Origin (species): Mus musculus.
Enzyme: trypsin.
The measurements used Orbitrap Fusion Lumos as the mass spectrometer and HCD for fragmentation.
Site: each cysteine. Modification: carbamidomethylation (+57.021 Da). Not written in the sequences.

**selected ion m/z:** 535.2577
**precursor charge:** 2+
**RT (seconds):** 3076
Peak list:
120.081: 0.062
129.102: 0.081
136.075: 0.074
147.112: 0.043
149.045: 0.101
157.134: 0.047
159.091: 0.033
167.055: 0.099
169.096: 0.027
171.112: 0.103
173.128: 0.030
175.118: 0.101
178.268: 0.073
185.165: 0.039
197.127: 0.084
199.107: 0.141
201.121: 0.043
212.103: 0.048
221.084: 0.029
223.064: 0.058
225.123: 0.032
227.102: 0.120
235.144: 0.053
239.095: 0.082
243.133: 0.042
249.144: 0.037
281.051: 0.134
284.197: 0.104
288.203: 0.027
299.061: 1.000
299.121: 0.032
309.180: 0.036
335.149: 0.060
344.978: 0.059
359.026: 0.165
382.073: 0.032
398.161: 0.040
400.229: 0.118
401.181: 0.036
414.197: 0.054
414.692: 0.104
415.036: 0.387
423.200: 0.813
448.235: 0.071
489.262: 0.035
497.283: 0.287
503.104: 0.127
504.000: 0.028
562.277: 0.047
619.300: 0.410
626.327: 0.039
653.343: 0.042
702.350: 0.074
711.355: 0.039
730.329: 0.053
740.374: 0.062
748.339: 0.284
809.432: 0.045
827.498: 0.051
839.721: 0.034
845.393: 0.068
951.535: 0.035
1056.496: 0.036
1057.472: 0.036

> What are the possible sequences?
[-17.0265]-QLPEGNICR
ID confidence: 0.99

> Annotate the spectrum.
175.12: y1
335.15: y2
448.24: y3
562.28: y4
619.30: y5
748.34: y6
845.39: y7
423.20: y7 2+
225.12: b2
730.33: y6-H2O
414.20: y7-H2O 2+
197.13: a2

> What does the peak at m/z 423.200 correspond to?
m/z 423.200 is due to y7 2+, that is, the last 7 residues (PEGNICR), charge 2+.